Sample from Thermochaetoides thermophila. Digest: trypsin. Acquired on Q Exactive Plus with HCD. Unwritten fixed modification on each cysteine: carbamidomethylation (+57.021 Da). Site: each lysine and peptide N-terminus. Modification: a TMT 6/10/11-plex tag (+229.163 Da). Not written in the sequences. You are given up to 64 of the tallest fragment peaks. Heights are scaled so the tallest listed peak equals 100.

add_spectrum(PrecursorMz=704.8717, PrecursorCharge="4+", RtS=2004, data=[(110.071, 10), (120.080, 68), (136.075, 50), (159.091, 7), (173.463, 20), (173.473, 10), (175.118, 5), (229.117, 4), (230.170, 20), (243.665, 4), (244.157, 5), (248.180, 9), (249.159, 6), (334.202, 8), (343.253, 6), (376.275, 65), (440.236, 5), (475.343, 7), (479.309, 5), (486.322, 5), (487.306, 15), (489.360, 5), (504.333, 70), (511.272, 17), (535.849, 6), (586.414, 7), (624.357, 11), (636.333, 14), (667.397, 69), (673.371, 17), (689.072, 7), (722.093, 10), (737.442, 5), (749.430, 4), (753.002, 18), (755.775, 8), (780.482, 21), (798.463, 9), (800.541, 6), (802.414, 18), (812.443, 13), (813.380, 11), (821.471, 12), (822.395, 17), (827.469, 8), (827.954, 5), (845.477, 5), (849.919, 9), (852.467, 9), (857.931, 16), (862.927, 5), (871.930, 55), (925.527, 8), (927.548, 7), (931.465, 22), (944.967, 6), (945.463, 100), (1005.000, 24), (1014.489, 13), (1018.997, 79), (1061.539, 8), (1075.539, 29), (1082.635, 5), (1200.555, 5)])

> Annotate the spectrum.
376.275 → y1 +K
504.333 → y2 +Q
667.397 → y3 +Y
334.202 → y3^2+
780.482 → y4 +L
927.548 → y5 +F
343.253 → b1 +I
673.371 → b4 +NTD
802.414 → b5 +E
1014.489 → b7 +PD
1200.555 → b9 +AD
822.395 → b12^2+ +RWT
871.930 → b13^2+ +V
945.463 → b14^2+ +F
1018.997 → b15^2+ +F
1075.539 → b16^2+ +L
486.322 → y2-18
487.306 → y2-17
244.157 → y2-17^2+
862.927 → b13-18^2+
120.080 → imm F
136.075 → imm Y
159.091 → imm W
230.170 → cleaved tag

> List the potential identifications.
INTDEPDADRWTVFFLYQK
ID confidence: 0.99